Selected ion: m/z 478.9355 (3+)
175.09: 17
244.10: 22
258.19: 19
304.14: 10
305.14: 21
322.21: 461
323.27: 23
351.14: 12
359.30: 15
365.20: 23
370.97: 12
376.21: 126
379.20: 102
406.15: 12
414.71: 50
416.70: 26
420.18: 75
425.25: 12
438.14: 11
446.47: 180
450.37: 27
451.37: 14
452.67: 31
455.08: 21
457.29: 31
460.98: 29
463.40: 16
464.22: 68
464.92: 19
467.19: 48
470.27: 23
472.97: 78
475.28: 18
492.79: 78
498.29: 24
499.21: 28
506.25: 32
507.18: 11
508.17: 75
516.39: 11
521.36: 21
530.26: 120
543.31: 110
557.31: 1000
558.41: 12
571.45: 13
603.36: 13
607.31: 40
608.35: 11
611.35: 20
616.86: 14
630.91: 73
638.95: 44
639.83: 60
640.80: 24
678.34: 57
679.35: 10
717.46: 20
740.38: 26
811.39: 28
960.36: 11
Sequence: (+229.16)-RELEAVGEFR
Match confidence: confident
Mods: a TMT 6/10/11-plex tag on the N-terminus
Chemical formula: C60[13C]4H104N17[15N]O19
Calculated monoisotopic mass: 1433.7830 Da
From protein: Synaptojanin-2 (SYNJ2, O15056)
Location: 1079-1088
Observed mass: 1433.785 Da
Order not fixed by the main ion series: R1-E2, L3-E4
Interpreted peaks: y2+ 322.21 | y4+ 508.17 | y5+ 607.31 | y6+ 678.34 | y8++ 460.98 | b4++ 379.20 | b5++ 414.71 | b6++ 464.22 | b7++ 492.79 | b8++ 557.31 | b9++ 630.91 | y2-NH3+ 305.14 | b2-NH3+ 498.29 | b4-NH3+ 740.38 | y5+ isotope 608.35 | y6+ isotope 679.35

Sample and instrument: The origin of the sample is Homo sapiens. The proteins underwent trypsin digestion. Instrument = Orbitrap Fusion Lumos; fragmentation = CID. Fragment m/z values are accurate only to about 0.5.